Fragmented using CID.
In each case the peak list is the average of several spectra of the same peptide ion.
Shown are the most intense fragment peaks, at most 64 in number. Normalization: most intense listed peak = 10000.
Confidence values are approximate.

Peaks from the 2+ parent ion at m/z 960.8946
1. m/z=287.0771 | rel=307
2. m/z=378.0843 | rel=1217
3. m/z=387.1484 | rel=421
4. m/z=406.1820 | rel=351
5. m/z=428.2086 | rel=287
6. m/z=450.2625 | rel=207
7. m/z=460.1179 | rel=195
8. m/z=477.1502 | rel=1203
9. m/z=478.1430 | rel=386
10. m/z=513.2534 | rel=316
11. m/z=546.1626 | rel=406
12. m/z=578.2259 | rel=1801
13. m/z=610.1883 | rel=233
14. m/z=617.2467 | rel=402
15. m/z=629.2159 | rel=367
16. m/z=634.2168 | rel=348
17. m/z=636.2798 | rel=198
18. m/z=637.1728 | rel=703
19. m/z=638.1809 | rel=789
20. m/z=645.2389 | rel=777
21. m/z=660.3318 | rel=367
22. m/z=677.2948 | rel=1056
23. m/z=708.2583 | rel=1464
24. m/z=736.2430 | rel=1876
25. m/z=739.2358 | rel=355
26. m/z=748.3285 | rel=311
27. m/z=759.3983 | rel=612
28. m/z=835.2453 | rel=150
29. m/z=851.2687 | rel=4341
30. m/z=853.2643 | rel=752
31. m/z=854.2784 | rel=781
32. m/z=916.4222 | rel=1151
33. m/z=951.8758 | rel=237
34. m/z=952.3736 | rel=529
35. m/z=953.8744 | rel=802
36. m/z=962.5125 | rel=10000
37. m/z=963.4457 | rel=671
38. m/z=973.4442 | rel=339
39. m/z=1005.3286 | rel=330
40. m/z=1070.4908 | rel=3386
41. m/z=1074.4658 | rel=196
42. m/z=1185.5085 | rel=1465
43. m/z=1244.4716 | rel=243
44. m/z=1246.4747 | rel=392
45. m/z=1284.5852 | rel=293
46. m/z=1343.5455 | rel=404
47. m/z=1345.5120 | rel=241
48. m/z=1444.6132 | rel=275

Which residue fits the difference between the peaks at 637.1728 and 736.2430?
Peak-to-peak difference 99.0702; matches valine (V), residue mass 99.0684.

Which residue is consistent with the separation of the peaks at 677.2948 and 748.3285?
For a gap of 71.0337, the match is alanine (A), with residue mass 71.0371.

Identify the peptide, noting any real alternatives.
{"C[Carbamidomethyl]GC[Carbamidomethyl]VC[Carbamidomethyl]VDPGPAAVGDAC[Carbamidomethyl]R": 0.99}

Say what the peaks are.
y3 406.1820
y5 578.2259
y6 677.2948
y7 748.3285
y9 916.4222
y10 973.4442
y11 1070.4908
y12 1185.5085
y13 1284.5852
y14 1444.6132
b3 378.0843
b4 477.1502
b5 637.1728
b6 736.2430
b7 851.2687
b9 1005.3286
b12 1244.4716
b13 1343.5455
a6 708.2583
prec-H2O^2 951.8758
prec-NH3^2 952.3736

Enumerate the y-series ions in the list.
y3, y5, y6, y7, y9, y10, y11, y12, y13 and y14.

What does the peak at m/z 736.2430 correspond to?
m/z 736.2430 corresponds to b6, i.e. the first 6 residues (CGCVCV), charge 1+.